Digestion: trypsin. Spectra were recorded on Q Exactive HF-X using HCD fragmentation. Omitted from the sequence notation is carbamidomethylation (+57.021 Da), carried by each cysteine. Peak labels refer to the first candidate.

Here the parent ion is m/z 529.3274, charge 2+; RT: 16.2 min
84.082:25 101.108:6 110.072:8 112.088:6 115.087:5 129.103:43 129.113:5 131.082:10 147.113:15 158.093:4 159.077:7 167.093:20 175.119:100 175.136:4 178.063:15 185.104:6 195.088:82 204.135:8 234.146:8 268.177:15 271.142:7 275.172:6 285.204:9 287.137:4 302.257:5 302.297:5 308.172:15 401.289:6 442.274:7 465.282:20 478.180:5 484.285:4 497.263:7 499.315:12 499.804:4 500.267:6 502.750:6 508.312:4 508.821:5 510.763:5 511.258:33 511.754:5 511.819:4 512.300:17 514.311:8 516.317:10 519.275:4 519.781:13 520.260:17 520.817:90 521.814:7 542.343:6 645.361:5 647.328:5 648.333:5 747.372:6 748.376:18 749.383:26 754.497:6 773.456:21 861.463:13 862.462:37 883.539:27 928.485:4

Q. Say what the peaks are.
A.
* 175.119 = y(1) +R
* 516.317 = y(4) +IVE
* 645.361 = y(5) +E
* 773.456 = y(6) +K
* 465.282 = y(7)(2+) +R
* 285.204 = b(2) +KR
* 542.343 = b(4) +KE
* 754.497 = b(6) +IV
* 883.539 = b(7) +E
* 442.274 = b(7)(2+)
* 158.093 = y(1)-NH3
* 287.137 = y(2)-NH3
* 268.177 = b(2)-NH3
* 101.108 = a(1)
* 520.817 = parent-NH3(2+)
* 84.082 = imm. K-NH3
* 112.088 = imm. R-NH3
* 129.113 = imm. R

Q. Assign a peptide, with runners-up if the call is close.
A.
- KRKEIVER	confident